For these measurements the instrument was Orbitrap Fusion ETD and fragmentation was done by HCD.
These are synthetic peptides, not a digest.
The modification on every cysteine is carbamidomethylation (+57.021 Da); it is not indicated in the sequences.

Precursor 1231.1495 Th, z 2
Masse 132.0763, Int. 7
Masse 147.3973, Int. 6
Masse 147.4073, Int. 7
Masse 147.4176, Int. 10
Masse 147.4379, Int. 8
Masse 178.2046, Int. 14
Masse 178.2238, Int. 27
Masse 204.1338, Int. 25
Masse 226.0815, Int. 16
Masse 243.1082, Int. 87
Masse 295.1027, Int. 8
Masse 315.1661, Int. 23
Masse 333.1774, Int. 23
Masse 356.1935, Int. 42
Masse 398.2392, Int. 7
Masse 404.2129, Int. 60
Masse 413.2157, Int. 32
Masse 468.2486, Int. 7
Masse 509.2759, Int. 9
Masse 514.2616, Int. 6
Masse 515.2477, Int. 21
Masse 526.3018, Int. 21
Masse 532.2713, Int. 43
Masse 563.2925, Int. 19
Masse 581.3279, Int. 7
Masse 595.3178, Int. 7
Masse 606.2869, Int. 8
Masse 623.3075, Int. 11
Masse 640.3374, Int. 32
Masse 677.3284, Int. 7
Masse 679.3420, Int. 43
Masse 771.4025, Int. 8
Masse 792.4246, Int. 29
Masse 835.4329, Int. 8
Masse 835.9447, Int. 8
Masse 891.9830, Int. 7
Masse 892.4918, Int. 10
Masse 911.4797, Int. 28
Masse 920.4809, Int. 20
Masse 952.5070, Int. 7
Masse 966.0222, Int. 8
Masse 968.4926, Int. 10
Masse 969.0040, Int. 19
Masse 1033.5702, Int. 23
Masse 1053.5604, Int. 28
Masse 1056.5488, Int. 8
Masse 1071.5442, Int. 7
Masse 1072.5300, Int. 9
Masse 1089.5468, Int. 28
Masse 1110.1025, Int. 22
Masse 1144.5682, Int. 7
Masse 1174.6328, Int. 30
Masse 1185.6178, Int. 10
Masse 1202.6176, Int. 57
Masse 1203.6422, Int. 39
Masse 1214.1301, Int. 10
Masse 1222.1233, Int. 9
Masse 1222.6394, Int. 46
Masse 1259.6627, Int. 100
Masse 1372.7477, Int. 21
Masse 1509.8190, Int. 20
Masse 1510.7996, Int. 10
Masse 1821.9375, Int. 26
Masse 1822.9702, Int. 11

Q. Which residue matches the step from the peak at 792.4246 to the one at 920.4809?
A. Spacing 128.0563 -> glutamine (Q), residue mass 128.0586.

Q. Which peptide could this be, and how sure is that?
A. NQLGLNPQSHLPELQLFQAEGK
Confidence: 99%
Close rivals: none

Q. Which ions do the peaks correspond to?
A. 204.1338 (y2) | 226.0815 (b2-17) | 243.1082 (b2) | 315.1661 (y3-18) | 333.1774 (y3) | 356.1935 (b3) | 398.2392 (LGLN internal) | 404.2129 (y4) | 413.2157 (b4) | 468.2486 (PELQ internal) | 509.2759 (b5-17) | 514.2616 (y5-18) | 515.2477 (y5-17) | 526.3018 (b5) | 532.2713 (y5) | 563.2925 (PQSHL internal) | 581.3279 (PELQL internal) | 623.3075 (b6-17) | 640.3374 (b6) | 679.3420 (y6) | 771.4025 (b14^2+) | 792.4246 (y7) | 835.4329 (b15^2+) | 835.9447 (b15^2+ isotope) | 891.9830 (b16^2+) | 892.4918 (b16^2+ isotope) | 911.4797 (y16^2+) | 920.4809 (y8) | 968.4926 (y17^2+) | 969.0040 (y17^2+ isotope) | 1033.5702 (y9) | 1053.5604 (y19^2+) | 1056.5488 (b19-17^2+) | 1071.5442 (b10-18) | 1072.5300 (b10-17) | 1089.5468 (b10) | 1110.1025 (y20^2+) | 1174.6328 (a11) | 1185.6178 (b11-17) | 1202.6176 (b11) | 1222.1233 (precursor-18^2+) | 1222.6394 (precursor-17^2+) | 1259.6627 (y11) | 1372.7477 (y12) | 1509.8190 (y13) | 1510.7996 (y13 isotope) | 1821.9375 (y16) | 1822.9702 (y16 isotope)

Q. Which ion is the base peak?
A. The signal at m/z 1259.6627 is annotated y11: the last 11 residues (PELQLFQAEGK), charge 1+.

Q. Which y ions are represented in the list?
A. y2, y3, y4, y5, y6, y7, y8, y9, y11, y12, y13, y16, y17, y19 and y20.

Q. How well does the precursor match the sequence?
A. The calculated m/z is 1231.1453, so the error is +3.4 ppm.

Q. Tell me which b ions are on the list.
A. b2, b3, b4, b5, b6, b10, b11, b14, b15 and b16.